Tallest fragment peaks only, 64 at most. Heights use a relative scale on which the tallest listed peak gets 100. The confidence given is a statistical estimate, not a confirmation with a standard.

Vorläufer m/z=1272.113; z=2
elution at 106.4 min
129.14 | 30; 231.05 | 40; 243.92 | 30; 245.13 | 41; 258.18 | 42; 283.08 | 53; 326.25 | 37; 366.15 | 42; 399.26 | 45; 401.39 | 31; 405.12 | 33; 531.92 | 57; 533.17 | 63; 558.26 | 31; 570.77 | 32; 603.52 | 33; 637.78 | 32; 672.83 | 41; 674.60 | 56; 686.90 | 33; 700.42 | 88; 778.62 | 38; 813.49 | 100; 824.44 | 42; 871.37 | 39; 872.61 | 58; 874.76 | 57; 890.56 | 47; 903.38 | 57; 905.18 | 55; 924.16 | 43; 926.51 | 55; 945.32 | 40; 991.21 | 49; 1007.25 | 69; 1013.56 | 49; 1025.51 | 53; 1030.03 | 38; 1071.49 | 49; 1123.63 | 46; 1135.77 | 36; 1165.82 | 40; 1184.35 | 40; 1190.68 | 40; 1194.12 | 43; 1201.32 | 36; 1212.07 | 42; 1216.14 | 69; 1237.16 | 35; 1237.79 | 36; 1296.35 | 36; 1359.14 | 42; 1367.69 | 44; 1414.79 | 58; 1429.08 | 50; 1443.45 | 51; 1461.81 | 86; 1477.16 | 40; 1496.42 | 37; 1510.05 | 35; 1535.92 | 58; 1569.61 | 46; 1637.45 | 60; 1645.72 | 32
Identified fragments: 401.39 y3 +LIR; 603.52 y5 +TT; 700.42 y6 +P; 813.49 y7 +I; 366.15 b3 +MAY; 903.38 b8-H2O
What it could be:
- MAYIVDLDDEYADTDIPTTLIR (90%)
PTMs: none | Molecular formula: C112H175N25O40S | Explained intensity: 12% | Bonds covered: 5 of 21 | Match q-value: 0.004 | Source protein: IK cytokine L homeolog isoform X1 (ik.L, A0A1L8GX20) | Measured neutral mass: 2542.211 Da

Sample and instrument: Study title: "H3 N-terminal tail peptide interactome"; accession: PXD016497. The sample analysed here came from Xenopus laevis. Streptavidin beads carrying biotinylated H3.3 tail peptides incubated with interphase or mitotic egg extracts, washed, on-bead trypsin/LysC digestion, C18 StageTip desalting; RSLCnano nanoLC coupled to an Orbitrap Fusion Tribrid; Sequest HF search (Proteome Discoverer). The sample: material: egg extract; extract: biotinylated H3.3 N-terminal tail peptide pull-down, streptavidin beads. Proteins were cut into peptides with trypsin. Note that fragmentation was by HCD. Expect fragment mass errors of up to 0.5 m/z.